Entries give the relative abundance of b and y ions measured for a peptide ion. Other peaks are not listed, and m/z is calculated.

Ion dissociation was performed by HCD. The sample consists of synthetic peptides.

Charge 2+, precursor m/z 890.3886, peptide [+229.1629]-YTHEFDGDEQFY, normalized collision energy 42
<peaks>
* "182.081","150" (y1)
* "329.150","50" (y2)
* "393.234","460" (b1)
* "494.281","999" (b2)
* "511.743","370" (b6^2)
* "540.253","130" (b7^2)
* "586.251","10" (y4)
* "597.767","410" (b8^2)
* "631.340","829" (b3)
* "662.288","40" (b9^2)
* "760.383","559" (b4)
* "907.451","70" (b5)
* "1022.478","150" (b6)
* "1079.500","30" (b7)
* "1194.526","150" (b8)
* "1323.569","20" (b9)
</peaks>

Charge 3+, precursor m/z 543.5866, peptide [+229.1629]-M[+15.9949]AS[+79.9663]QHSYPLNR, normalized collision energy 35
<peaks>
* "175.119","190" (y1)
* "250.153","80" (y4^2)
* "289.162","30" (y2)
* "377.206","40" (b1)
* "402.246","60" (y3)
* "440.683","30" (b5^2)
* "443.730","200" (y7^2)
* "448.243","30" (b2)
* "499.299","999" (y4)
* "662.362","539" (y5)
* "749.394","839" (y6)
* "886.453","80" (y7)
</peaks>

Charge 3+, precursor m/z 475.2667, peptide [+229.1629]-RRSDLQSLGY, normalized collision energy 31
<peaks>
* "182.081","999" (y1)
* "239.103","609" (y2)
* "271.690","30" (b2^2)
* "315.206","20" (b3^2)
* "372.719","450" (b4^2)
* "429.261","80" (b5^2)
* "493.291","400" (b6^2)
* "536.807","759" (b7^2)
* "593.349","360" (b8^2)
* "621.859","689" (b9^2)
* "744.431","20" (b4)
</peaks>

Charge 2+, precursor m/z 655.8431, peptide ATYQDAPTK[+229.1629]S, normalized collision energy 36
<peaks>
* "173.092","40" (b2)
* "366.726","10" (y5^2)
* "463.308","90" (y2)
* "464.214","20" (b4)
* "564.355","80" (y3)
* "579.241","20" (b5)
* "661.408","999" (y4)
* "732.445","330" (y5)
* "847.472","300" (y6)
* "975.531","60" (y7)
* "1138.594","10" (y8)
</peaks>

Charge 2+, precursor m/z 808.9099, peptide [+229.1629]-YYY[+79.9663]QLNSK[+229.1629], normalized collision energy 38
<peaks>
* "376.276","460" (y1)
* "393.234","999" (b1)
* "463.308","500" (y2)
* "556.297","450" (b2)
* "577.351","519" (y3)
* "690.435","300" (y4)
* "799.327","240" (b3)
* "818.493","170" (y5)
* "927.385","280" (b4)
* "1040.469","140" (b5)
* "1061.523","90" (y6)
* "1154.512","130" (b6)
* "1224.586","150" (y7)
* "1241.544","40" (b7)
</peaks>

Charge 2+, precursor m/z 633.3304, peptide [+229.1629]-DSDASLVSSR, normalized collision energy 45
<peaks>
* "175.119","999" (y1)
* "262.151","120" (y2)
* "345.197","370" (b1)
* "349.183","150" (y3)
* "432.229","90" (b2)
* "547.256","729" (b3)
* "618.293","430" (b4)
* "648.367","80" (y6)
* "705.325","969" (b5)
* "719.405","569" (y7)
* "818.409","340" (b6)
* "834.432","70" (y8)
* "921.464","340" (y9)
</peaks>

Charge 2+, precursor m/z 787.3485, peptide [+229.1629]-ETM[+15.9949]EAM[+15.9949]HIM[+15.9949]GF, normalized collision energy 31
<peaks>
* "166.086","24" (y1)
* "223.108","24" (y2)
* "359.213","107" (b1)
* "370.143","262" (y3)
* "460.260","59" (b2)
* "483.227","131" (y4)
* "546.239","999" (b7^2)
* "602.781","428" (b8^2)
* "607.296","59" (b3)
* "620.286","202" (y5)
* "676.298","357" (b9^2)
* "704.809","95" (b10^2)
* "736.339","226" (b4)
* "767.321","36" (y6)
* "807.376","440" (b5)
* "838.359","48" (y7)
* "954.411","701" (b6)
* "1091.470","214" (b7)
* "1204.554","59" (b8)
* "1351.589","24" (b9)
</peaks>

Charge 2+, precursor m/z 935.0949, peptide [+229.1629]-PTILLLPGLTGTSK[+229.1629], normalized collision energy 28
<peaks>
* "541.355","222" (b3)
* "654.439","333" (b4)
* "767.523","444" (b5)
* "880.607","999" (b6)
* "989.583","888" (y8)
* "1102.667","111" (y9)
</peaks>

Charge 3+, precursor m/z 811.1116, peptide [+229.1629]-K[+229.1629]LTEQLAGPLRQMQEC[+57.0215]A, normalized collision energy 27
<peaks>
* "250.086","500" (y2)
* "350.760","80" (b2^2)
* "379.128","70" (y3)
* "401.284","140" (b3^2)
* "465.805","350" (b4^2)
* "507.187","100" (y4)
* "529.834","609" (b5^2)
* "566.766","90" (y9^2)
* "586.376","999" (b6^2)
* "595.276","110" (y10^2)
* "621.895","899" (b7^2)
* "650.405","480" (b8^2)
* "963.074","160" (b13^2)
* "1027.103","310" (b14^2)
* "1091.625","410" (b15^2)
* "1132.524","160" (y9)
* "1189.545","370" (y10)
* "1260.582","220" (y11)
</peaks>

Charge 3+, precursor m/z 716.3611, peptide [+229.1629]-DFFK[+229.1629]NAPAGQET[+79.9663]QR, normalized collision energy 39
<peaks>
* "175.119","619" (y1)
* "303.178","500" (y2)
* "345.197","519" (b1)
* "492.266","150" (b2)
* "498.800","240" (b4^2)
* "555.821","729" (b5^2)
* "591.340","999" (b6^2)
* "639.334","130" (b3)
* "639.866","70" (b7^2)
* "675.385","290" (b8^2)
* "703.895","200" (b9^2)
* "767.925","250" (b10^2)
* "832.446","130" (b11^2)
* "1110.635","30" (b5)
* "1181.672","40" (b6)
</peaks>

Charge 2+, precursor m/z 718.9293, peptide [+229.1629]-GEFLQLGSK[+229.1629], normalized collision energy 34
<peaks>
* "287.192","166" (b1)
* "376.276","333" (y1)
* "416.234","666" (b2)
* "463.308","333" (y2)
* "520.329","999" (y3)
* "563.303","500" (b3)
* "633.413","666" (y4)
* "676.387","666" (b4)
* "761.472","500" (y5)
* "804.445","666" (b5)
* "874.556","333" (y6)
* "917.529","333" (b6)
* "1021.624","166" (y7)
</peaks>

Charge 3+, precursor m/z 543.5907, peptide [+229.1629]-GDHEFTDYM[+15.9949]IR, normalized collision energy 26
<peaks>
* "175.119","60" (y1)
* "270.142","330" (b3^2)
* "288.203","50" (y2)
* "334.664","999" (b4^2)
* "402.219","100" (b2)
* "407.692","50" (y6^2)
* "408.198","350" (b5^2)
* "435.238","30" (y3)
* "458.722","100" (b6^2)
* "481.226","30" (y7^2)
* "516.235","280" (b7^2)
* "539.278","340" (b3)
* "545.747","20" (y8^2)
* "597.767","30" (b8^2)
* "598.302","160" (y4)
* "668.320","190" (b4)
* "713.329","230" (y5)
* "814.376","410" (y6)
* "815.389","190" (b5)
* "961.445","290" (y7)
* "1090.487","40" (y8)
</peaks>

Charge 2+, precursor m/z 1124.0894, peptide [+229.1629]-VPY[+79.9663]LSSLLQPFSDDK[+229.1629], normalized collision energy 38
<peaks>
* "329.239","999" (b1)
* "376.276","599" (y1)
* "426.291","30" (b2)
* "491.303","290" (y2)
* "606.330","60" (y3)
* "669.321","50" (b3)
* "693.362","130" (y4)
* "782.405","30" (b4)
* "840.430","50" (y5)
* "869.437","10" (b5)
* "937.483","709" (y6)
* "956.469","20" (b6)
* "1065.541","60" (y7)
* "1069.553","30" (b7)
* "1178.625","90" (y8)
* "1182.637","50" (b8)
* "1291.710","30" (y9)
* "1310.696","50" (b9)
* "1378.742","30" (y10)
* "1465.774","30" (y11)
* "1578.858","10" (y12)
* "1918.940","40" (y14)
</peaks>

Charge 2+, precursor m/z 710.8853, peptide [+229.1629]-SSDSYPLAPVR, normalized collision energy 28
<peaks>
* "175.119","460" (y1)
* "317.202","200" (b1)
* "371.240","200" (y3)
* "404.234","60" (b2)
* "442.277","60" (y4)
* "519.261","999" (b3)
* "606.293","110" (b4)
* "652.414","240" (y6)
* "769.357","380" (b5)
* "815.477","70" (y7)
* "866.409","30" (b6)
* "902.509","609" (y8)
* "979.493","140" (b7)
* "1017.536","30" (y9)
* "1050.531","270" (b8)
* "1104.568","90" (y10)
</peaks>